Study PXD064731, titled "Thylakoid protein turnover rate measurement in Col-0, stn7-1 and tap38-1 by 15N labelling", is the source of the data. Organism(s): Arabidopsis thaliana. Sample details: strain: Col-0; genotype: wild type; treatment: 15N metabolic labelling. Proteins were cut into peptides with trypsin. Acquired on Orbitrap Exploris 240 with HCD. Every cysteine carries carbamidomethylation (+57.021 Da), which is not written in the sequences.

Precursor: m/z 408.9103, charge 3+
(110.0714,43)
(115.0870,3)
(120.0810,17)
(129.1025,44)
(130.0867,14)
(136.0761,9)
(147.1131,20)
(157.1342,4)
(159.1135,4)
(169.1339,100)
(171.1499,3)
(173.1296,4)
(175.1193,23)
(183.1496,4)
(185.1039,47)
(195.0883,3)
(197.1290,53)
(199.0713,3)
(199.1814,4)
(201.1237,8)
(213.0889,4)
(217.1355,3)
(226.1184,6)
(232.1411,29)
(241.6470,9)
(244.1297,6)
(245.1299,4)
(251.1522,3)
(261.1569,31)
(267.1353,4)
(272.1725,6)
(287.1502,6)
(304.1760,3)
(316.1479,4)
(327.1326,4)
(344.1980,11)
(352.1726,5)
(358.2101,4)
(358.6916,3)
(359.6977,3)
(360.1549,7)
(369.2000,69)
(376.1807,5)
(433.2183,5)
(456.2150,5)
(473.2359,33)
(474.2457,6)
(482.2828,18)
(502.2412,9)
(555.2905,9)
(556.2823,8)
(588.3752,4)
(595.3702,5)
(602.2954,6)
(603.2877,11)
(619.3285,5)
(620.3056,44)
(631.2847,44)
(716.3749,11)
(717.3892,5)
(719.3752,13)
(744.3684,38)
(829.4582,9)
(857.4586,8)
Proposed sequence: KVVEHVCLLK
Match probability: 55%
Runners-up: anything else, 45%
Peak identities: 147.1131 = y1; 129.1025 = y1-H2O; 130.0867 = y1-NH3; 110.0714 = imm. H